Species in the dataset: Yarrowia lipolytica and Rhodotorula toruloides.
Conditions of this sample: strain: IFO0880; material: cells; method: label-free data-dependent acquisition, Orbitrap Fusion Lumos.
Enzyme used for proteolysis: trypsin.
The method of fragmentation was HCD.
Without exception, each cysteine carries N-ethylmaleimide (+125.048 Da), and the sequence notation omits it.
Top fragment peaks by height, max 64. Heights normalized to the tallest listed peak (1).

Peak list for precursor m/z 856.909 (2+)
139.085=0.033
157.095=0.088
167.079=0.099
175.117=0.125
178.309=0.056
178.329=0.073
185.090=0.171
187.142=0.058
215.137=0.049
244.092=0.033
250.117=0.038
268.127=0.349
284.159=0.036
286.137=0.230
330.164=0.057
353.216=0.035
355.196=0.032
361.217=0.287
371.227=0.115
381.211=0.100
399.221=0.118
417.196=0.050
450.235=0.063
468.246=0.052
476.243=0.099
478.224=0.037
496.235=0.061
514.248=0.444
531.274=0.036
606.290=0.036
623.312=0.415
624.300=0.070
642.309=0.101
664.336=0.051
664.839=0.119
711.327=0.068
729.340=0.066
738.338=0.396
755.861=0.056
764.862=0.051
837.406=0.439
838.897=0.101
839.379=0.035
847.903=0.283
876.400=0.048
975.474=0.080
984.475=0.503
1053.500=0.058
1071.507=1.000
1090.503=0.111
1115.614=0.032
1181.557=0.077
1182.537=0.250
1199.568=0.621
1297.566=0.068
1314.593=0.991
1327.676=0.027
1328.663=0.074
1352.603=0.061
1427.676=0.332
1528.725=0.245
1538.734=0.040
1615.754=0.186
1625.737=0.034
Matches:
* PSTLDQSFVDFDSVR | 0.99
Modified residues: none
Elemental formula: C75H113N19O27
Explained intensity: 90%
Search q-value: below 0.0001
Precursor neutral mass: 1711.803 Da
Order not fixed by the main ion series: S13-V14
Identified fragments: 157.10 (a2) | 167.08 (b2-H2O) | 175.12 (y1) | 185.09 (b2) | 187.14 (internal TL-CO) | 215.14 (internal TL) | 244.09 (internal DQ) | 268.13 (b3-H2O) | 286.14 (b3) | 330.16 (internal TLD) | 361.22 (y3) | 371.23 (a4) | 381.21 (b4-H2O) | 399.22 (b4) | 417.20 (internal STLD) | 476.24 (y4) | 496.24 (b5-H2O) | 514.25 (b5) | 606.29 (y5-NH3) | 623.31 (y5) | 624.30 (b6-H2O) | 642.31 (b6) | 711.33 (b7-H2O) | 729.34 (b7) | 738.34 (y6) | 755.86 (y13-H2O^2) | 764.86 (y13^2) | 837.41 (y7) | 847.90 (precursor-H2O^2) | 876.40 (b8) | 975.47 (b9) | 984.48 (y8) | 1053.50 (y9-H2O) | 1071.51 (y9) | 1090.50 (b10) | 1181.56 (y10-H2O) | 1182.54 (y10-NH3) | 1199.57 (y10) | 1297.57 (y11-NH3) | 1314.59 (y11) | 1352.60 (b12) | 1427.68 (y12) | 1528.73 (y13) | 1615.75 (y14)